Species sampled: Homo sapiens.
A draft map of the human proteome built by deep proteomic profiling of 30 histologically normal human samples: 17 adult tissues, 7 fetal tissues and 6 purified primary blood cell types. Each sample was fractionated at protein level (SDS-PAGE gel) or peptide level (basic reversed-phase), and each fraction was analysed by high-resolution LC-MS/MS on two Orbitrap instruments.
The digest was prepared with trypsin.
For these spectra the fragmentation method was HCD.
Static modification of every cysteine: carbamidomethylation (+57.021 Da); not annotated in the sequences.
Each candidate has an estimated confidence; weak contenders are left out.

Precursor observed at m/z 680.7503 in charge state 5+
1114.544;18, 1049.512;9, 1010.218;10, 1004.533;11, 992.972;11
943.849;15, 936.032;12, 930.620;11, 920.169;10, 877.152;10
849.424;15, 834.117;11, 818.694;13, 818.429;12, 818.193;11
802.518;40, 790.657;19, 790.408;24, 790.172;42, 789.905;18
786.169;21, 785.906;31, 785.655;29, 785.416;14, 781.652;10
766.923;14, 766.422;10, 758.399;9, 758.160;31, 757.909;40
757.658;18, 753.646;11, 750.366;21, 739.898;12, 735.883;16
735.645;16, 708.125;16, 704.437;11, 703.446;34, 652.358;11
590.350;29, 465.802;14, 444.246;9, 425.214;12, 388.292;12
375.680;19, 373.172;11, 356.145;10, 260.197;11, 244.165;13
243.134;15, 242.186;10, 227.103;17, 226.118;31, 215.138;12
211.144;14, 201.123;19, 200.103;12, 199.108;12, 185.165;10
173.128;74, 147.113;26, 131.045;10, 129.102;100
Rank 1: (carb)-SLEAQAEKYSQKEDRYEEEIKVLSDKLK (confidence 0.90)
Modifications: carbamylation on the N-terminus
Chemical formula: C147H239N39O53
Error: -1.6 ppm
Bond coverage: 7 of 27
Protein: Tropomyosin alpha-1 chain (TPM1, P09493)
Measured neutral mass: 3398.715 Da
Order not shown by the fragments: L2-E3, A4-I20, K21-L23, S24-D25
Ion assignments:
129.102 → y1-H2O+
226.118 → b2-H2O+
590.350 → y5+
147.113 → y1+
465.802 → y8++
388.292 → y3+
373.172 → b3+
260.197 → y2+
131.045 → b1+
242.186 → y2-H2O+